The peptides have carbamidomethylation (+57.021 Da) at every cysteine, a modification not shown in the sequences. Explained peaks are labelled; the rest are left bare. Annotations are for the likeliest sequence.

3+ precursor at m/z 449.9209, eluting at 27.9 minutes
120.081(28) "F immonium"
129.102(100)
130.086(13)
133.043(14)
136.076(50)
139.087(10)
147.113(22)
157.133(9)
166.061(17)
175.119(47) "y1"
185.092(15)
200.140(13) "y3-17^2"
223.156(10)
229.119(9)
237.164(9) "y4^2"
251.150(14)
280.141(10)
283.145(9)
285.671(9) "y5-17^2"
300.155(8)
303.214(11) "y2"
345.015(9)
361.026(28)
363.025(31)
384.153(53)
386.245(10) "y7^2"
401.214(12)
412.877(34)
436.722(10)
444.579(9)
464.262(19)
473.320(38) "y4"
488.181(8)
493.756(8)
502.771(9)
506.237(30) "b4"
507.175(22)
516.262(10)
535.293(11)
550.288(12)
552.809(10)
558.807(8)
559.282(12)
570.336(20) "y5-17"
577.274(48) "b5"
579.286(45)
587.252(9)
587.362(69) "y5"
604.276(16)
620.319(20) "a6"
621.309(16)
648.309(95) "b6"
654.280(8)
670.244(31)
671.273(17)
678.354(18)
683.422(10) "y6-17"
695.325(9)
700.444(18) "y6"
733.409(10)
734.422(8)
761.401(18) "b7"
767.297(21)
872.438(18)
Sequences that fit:
1. RFSDAALNGIKR (almost certain)
Calculated mass: 1346.7419 Da; Precursor mass error: -0.7 ppm; Intensity explained: 37%; Protein's organism: Dicentrarchus labrax; Order not shown by the fragments: R1-D4, G9-I10

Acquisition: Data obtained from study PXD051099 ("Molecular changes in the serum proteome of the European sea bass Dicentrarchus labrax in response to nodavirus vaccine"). Sample source (organism): Dicentrarchus labrax. Serum proteins run briefly into SDS-PAGE, excised as a single band, trypsin digested; peptides separated by reverse-phase nanoLC (Vanquish Neo) and analysed label-free on an Orbitrap Exploris 480. Proteolysis was carried out with trypsin. The mass spectrometer was Orbitrap Exploris 480.